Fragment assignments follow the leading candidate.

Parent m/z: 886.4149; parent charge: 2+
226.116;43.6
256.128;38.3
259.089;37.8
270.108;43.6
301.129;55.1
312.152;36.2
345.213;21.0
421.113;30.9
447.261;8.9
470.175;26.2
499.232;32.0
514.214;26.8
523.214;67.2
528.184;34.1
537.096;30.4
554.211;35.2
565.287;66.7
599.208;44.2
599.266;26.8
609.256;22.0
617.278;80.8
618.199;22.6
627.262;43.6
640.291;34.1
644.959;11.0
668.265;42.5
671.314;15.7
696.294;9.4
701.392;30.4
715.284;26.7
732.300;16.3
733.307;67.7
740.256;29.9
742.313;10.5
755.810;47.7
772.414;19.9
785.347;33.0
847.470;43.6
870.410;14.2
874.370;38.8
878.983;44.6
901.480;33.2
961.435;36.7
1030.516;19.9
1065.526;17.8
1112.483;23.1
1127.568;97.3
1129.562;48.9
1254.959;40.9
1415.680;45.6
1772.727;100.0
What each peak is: 1127.568: y11, 627.262: b6-H2O, 259.089: b2, 901.480: y9, 701.392: y7, 345.213: y3, 772.414: y8, 1030.516: y10, 742.313: b7
Match: EEVASEPEEAASPTTPK
Match probability: 0.90
Mass error: -0.4 ppm | Share of listed intensity explained: 17% | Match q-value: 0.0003 | Source protein: Nucleolar protein 56 (Nop56, Q9D6Z1) | Position in protein: 532-548 | Protein's organism: Mus musculus

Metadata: The sample was obtained from Mus musculus. Experimental condition: material: sperm from caudal epididymis; time: 8 weeks old; multiplexed genotypes: Tmem232 knockout and wild type. Cleaved with trypsin. The spectra were recorded on timsTOF Pro. The software merged each recognised isotope cluster into one peak at charge 1.